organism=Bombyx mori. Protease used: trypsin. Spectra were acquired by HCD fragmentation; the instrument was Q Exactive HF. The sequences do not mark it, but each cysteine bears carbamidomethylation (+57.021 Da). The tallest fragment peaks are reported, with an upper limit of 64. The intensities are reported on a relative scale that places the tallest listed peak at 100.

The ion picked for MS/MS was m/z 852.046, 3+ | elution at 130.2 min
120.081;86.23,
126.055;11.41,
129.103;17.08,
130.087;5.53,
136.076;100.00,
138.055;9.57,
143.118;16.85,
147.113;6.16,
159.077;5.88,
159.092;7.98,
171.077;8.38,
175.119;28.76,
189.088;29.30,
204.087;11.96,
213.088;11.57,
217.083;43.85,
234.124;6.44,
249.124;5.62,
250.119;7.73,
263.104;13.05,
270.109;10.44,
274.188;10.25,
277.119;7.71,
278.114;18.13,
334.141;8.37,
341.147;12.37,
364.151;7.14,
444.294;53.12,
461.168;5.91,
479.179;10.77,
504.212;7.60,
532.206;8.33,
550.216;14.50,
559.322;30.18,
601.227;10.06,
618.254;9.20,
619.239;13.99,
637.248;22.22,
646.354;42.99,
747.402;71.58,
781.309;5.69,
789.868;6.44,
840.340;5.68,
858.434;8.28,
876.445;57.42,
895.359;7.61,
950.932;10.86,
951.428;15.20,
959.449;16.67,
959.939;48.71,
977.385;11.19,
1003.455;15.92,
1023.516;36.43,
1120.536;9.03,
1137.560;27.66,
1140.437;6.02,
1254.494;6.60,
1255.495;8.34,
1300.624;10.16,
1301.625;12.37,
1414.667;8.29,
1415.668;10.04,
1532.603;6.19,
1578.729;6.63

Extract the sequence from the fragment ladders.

The neutral mass calculated from the precursor m/z 852.046 and charge 3+ is 2553.116 Da.

Beginning at water plus a proton (19.018), read the y ions from the C-terminus:
y1 175.119: +156.101 = R
y2 274.188: +99.069 = V
y4 444.294: +170.106 = a gap (could be A + V, or G + L/I, in either order)
y5 559.322: +115.028 = perhaps D
y6 646.354: +87.032 = S
y7 747.402: +101.048 = T
y8 876.445: +129.043 = E
y9 1023.516: +147.071 = F
y10 1137.560: +114.044 = N
y11 1300.624: +163.064 = Y
y12 1414.667: +114.043 = N
The gap from the last y ion to the whole peptide (MH+) is 1139.46, which corresponds to a stretch of undetermined residues

b series read N-terminus first; origin at a proton (1.007):
b2 217.083: +216.076 = a gap (could be D + T, or E + S, in either order)
b3 364.151: +147.068 = F
b4 479.179: +115.028 = D
b5 550.216: +71.037 = A
b6 637.248: +87.032 = S
b? 977.385: +340.137 = a stretch of undetermined residues
b? 1254.494: +277.109 = a gap (could be N + Y, in either order)

The complement of y 1414.667 lies 163.08 from b 977.385: Y

Sequence with mass gaps: <gap 216.076>FDAS<gap 340.137>YNYNFETS<gap 115.028><gap 170.106>VR.

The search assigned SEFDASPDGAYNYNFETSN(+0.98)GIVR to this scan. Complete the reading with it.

216.076: SE, 216.075 by calculation
340.137: PDGA, 340.138 by calculation
115.028: N(+0.98), 115.027 by calculation
170.106: GI, 170.106 by calculation
Peptide mass: 2553.093 Da (calculated).

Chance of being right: 0.99
Matched peaks: immonium F = 120.081 | immonium Y = 136.076 | int. AS = 159.077 | y1 = 175.119 | a2 = 189.088 | int. PD = 213.088 | b2 = 217.083 | int. EF-CO = 249.124 | int. YN-CO = 250.119 | int. FD = 263.104 | int. PDG = 270.109 | y2 = 274.188 | int. EF = 277.119 | int. YN = 278.114 | int. FDA = 334.141 | int. PDGA = 341.147 | b3 = 364.151 | y4 = 444.294 | b4-H2O = 461.168 | b4 = 479.179 | int. PDGAY = 504.212 | b5-H2O = 532.206 | b5 = 550.216 | y5 = 559.322 | int. PDGAYN = 618.254 | b6-H2O = 619.239 | b6 = 637.248 | y6 = 646.354 | y7 = 747.402 | y8-H2O = 858.434 | y8 = 876.445 | y17-NH3++ = 950.932 | y17-NH3++ M+1 = 951.428 | b10 = 977.385 | y9 = 1023.516 | y10-NH3 = 1120.536 | y10 = 1137.560 | b12 = 1254.494 | b12 M+1 = 1255.495 | y11 = 1300.624 | y11 M+1 = 1301.625 | y12 = 1414.667 | y12 M+1 = 1415.668